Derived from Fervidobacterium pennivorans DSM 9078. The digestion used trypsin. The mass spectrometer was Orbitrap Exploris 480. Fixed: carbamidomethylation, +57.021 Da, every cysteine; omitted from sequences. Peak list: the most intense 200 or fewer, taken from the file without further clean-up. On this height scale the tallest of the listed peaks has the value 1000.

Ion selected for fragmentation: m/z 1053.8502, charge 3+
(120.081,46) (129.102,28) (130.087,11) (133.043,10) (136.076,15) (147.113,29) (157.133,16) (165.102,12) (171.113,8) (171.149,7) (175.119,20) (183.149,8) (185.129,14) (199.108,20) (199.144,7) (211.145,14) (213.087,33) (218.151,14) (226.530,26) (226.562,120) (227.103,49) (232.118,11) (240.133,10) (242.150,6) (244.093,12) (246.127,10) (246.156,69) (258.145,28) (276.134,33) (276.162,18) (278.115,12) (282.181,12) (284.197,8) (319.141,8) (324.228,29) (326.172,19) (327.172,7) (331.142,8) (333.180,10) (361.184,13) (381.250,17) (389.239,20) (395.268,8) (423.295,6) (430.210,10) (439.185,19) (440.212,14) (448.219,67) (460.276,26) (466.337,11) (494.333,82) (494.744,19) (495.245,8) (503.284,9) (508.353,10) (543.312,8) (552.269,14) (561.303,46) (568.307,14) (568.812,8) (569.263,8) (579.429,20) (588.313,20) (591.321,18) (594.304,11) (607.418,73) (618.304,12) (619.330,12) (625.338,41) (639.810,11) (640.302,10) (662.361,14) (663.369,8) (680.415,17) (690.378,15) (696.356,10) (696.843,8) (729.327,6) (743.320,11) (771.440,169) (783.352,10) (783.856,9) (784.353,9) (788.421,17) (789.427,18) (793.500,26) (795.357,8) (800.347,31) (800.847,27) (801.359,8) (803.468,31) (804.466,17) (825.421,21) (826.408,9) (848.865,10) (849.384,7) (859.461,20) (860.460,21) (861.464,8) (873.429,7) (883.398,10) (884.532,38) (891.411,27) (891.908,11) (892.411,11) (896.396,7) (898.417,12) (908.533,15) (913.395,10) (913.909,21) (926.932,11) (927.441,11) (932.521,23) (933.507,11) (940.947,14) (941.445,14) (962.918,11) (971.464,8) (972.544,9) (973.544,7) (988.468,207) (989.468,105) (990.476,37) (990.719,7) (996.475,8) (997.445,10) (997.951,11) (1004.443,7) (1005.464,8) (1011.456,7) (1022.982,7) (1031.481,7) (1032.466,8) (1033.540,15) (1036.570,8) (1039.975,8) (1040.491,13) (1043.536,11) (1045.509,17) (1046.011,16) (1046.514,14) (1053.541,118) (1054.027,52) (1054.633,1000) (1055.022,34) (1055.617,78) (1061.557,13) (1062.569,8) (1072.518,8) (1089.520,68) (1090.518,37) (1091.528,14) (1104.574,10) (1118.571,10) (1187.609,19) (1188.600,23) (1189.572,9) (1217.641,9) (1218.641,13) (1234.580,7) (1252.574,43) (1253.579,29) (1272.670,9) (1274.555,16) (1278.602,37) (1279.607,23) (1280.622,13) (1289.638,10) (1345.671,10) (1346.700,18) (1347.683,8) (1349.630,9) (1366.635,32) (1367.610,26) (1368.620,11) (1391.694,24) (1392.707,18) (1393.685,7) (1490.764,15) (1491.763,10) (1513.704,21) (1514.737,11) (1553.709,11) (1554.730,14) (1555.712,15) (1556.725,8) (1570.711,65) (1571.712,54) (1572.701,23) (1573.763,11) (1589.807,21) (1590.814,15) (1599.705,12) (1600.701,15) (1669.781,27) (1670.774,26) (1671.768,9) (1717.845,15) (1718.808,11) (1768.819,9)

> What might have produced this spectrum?
1) AITKEFIEEGCIVVGFNYTPSSENIDAR: 99%

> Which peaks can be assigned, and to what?
  175.119 y1+ +R
  246.156 y2+ +A
  361.184 y3+ +D
  588.313 y5+ +NI
  891.411 y8+ +SSE
  988.468 y9+ +P
  494.744 y9++
  1089.520 y10+ +T
  1252.574 y11+ +Y
  1366.635 y12+ +N
  1513.704 y13+ +F
  1570.711 y14+ +G
  1669.781 y15+ +V
  185.129 b2+ +AI
  543.312 b5+ +TKE
  690.378 b6+ +F
  803.468 b7+ +I
  932.521 b8+ +E
  1061.557 b9+ +E
  1118.571 b10+ +G
  1278.602 b11+ +C
  639.810 b11++
  1391.694 b12+ +I
  696.356 b12++
  1490.764 b13+ +V
  1589.807 b14+ +V
  971.464 y9-NH3+
  1234.580 y11-H2O+
  1553.709 y14-NH3+
  1043.536 b9-H2O+
  157.133 a2+
  319.141 internal-GFN
  331.142 internal-GCI
  430.210 internal-GCIV
  120.081 imm. F
  133.043 imm. C(cam)
  136.076 imm. Y
  495.245 y9++ isotope
  804.466 b7+ isotope
  892.411 y8+ isotope
  989.468 y9+ isotope
  990.476 y9+ 2nd isotope
  1062.569 b9+ isotope
  1090.518 y10+ isotope
  1091.528 y10+ 2nd isotope
  1253.579 y11+ isotope
  1279.607 b11+ isotope
  1280.622 b11+ 2nd isotope
  1392.707 b12+ isotope
  1491.763 b13+ isotope
  1571.712 y14+ isotope
  1590.814 b14+ isotope
  1670.774 y15+ isotope
  1671.768 y15+ 2nd isotope

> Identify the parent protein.
Ketoreductase domain-containing protein (Ferpe_0886, H9UBV5), residues 21 to 48.